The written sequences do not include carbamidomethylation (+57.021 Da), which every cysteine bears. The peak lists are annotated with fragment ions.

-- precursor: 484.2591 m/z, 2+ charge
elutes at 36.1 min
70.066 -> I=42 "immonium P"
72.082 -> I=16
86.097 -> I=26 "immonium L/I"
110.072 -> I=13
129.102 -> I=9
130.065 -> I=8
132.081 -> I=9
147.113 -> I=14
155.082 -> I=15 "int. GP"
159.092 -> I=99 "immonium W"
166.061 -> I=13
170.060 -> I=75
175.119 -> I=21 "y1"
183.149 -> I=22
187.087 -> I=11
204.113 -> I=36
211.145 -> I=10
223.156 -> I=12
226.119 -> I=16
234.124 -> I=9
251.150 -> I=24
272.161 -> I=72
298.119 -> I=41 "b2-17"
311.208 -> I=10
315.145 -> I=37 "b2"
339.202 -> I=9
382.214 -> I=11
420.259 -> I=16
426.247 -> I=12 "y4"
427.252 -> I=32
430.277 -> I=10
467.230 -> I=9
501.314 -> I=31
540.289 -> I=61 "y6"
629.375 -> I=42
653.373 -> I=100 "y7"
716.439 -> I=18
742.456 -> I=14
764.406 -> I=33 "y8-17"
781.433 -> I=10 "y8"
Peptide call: WQLGGPPGR
Match probability: 99%
Runners-up: none close
Modified residues: none
Calculated mass: 966.5035 Da
Share of listed intensity explained: 47%
Backbone bonds with an ion: 5 of 8
Source protein: 3-mercaptopyruvate sulfurtransferase (sseA, Q0REW6)
Protein positions: 28-36
Species: Frankia alni
Measured neutral mass: 966.504 Da
Stretches of unproven order: P6-G8

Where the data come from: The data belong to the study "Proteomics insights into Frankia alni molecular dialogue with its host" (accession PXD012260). The sample derives from Frankia alni ACN14a. Experimental condition: strain: ACN14a. The digesting enzyme was trypsin. Instrument used: Q Exactive.